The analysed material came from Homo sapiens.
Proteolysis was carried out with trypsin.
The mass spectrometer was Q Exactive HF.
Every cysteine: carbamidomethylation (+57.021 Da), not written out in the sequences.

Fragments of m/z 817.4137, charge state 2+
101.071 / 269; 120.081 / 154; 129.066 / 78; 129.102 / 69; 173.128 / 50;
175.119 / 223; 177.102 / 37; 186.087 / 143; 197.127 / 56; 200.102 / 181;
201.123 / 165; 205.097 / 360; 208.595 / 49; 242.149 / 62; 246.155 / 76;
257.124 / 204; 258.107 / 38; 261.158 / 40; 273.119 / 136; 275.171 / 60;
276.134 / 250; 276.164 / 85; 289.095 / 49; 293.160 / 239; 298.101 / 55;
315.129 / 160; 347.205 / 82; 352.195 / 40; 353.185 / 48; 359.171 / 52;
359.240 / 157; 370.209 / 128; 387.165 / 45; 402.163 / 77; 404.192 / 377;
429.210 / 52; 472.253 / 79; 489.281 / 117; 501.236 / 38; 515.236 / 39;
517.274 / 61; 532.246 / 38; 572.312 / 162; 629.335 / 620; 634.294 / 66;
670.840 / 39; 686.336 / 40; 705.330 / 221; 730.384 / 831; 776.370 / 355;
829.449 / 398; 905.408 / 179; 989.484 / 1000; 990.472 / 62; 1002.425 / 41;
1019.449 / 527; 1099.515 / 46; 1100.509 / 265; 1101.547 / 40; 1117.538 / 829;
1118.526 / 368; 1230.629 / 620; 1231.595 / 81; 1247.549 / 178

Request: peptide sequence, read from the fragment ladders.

Precursor m/z = 817.4137, charge = 2+, neutral mass = 1632.813 Da.

y series (read from the C-terminus; start 19.018, water plus a proton):
y1 175.119: +156.101 = R
y2 276.164: +101.045 = T
y3 347.205: +71.041 = A
y5 572.312: +225.107 = maybe P + Q; order not shown
y6 629.335: +57.023 = G
y7 730.384: +101.049 = T
y8 829.449: +99.065 = V
y9 989.484: +160.035 = C(+57.02)
y10 1117.538: +128.054 = Q
y11 1230.629: +113.091 = L/I
The gap from the last y ion to the whole peptide (MH+) is 403.19, which corresponds to a stretch that the mass alone does not identify

In the b series, reading runs from the N-terminus and begins at a proton (1.007):
b2 205.097: +204.090 = maybe F + G; order not shown
b3 276.134: +71.037 = A
b4 404.192: +128.058 = Q
b5 517.274: +113.082 = L/I

These singly charged ions give only part of the sequence: <204.090>AQLQCVTG<225.107>ATR. L is written for L/I.

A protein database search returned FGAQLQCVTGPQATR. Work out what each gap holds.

Gap 204.090 -> FG (204.090)
Gap 225.107 -> PQ (225.111)
Its calculated mass is 1632.804 Da, and the precursor gives 1632.813.

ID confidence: very high, 99%
What each peak is: {"y1": 175.119, "y2": 276.164, "y3": 347.205, "y5": 572.312, "y6": 629.335, "y7": 730.384, "y8": 829.449, "y9": 989.484, "y10": 1117.538, "y11": 1230.629, "b2": 205.097, "b3": 276.134, "b4": 404.192, "b5": 517.274, "y10-H2O": 1099.515, "y10-NH3": 1100.509, "y12-H2O 2+": 670.840, "b4-NH3": 387.165, "a2": 177.102, "a5": 489.281, "int. GA": 129.066, "int. AQ": 200.102, "int. QL": 242.149, "int. GAQ": 257.124, "int. QC": 289.095, "int. QLQ": 370.209, "immonium Q": 101.071, "immonium F": 120.081}
Likely also present: ISGQEVNEAACDIAR/2 at m/z 816.89, with b2 201.123, y2 246.155, y3 359.240, y5 634.294, y6 705.330, y7 776.370, y8 905.408, y9 1019.449, y10 1118.526